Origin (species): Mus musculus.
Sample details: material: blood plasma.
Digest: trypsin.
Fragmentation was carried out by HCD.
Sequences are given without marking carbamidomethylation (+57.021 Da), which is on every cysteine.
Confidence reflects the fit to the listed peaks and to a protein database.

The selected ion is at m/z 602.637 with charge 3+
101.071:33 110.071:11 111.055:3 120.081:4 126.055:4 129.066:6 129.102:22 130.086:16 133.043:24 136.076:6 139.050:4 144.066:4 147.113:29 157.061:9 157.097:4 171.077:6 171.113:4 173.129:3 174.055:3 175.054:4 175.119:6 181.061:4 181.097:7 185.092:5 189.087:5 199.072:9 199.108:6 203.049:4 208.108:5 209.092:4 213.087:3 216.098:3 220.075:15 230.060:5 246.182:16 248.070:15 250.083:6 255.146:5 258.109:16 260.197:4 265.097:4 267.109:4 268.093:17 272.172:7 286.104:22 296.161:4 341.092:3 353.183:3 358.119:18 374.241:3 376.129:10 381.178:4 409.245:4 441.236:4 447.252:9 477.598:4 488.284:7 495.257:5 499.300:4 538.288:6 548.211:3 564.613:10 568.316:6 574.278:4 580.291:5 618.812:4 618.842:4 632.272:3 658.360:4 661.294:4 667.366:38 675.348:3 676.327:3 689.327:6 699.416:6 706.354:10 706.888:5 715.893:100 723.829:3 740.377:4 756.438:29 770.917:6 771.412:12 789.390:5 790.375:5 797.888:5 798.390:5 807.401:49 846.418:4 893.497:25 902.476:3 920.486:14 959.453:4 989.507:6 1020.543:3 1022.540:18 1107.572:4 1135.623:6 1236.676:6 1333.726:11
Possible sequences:
- CSQPPTIEHGSINLPR (99%)
PTMs: only the fixed ones
Monoisotopic mass: 1804.8890 Da
Intensity explained: 52%
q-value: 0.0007
Protein's organism: Mus musculus
Neutral mass: 1804.889 Da
Order not fixed by the main ion series: C1-S2, S11-I12, N13-L14
Assignments: {"715.893": "y13^2", "667.366": "y12^2", "101.071": "imm Q", "756.438": "y7", "893.497": "y8", "133.043": "a1", "1022.540": "y9", "358.119": "b3-H2O", "220.075": "a2", "248.070": "b2", "771.412": "y14-NH3^2", "110.071": "imm H", "1333.726": "y12", "376.129": "b3", "447.252": "y8^2", "181.097": "int PT-H2O", "272.172": "y2", "175.119": "y1", "538.288": "int PPTIE", "199.108": "int PT", "699.416": "y6", "1236.676": "y11", "1135.623": "y10", "568.316": "y10^2", "770.917": "y14-H2O^2", "230.060": "b2-H2O", "706.888": "y13-H2O^2", "255.146": "y2-NH3", "296.161": "int PPT", "477.598": "y13^3", "499.300": "y4", "267.109": "int EH", "618.842": "y11^2", "441.236": "int PTIE", "658.360": "y12-H2O^2", "171.113": "int PT-CO", "409.245": "int PPTI", "675.348": "int PPTIEH", "216.098": "int SQ"}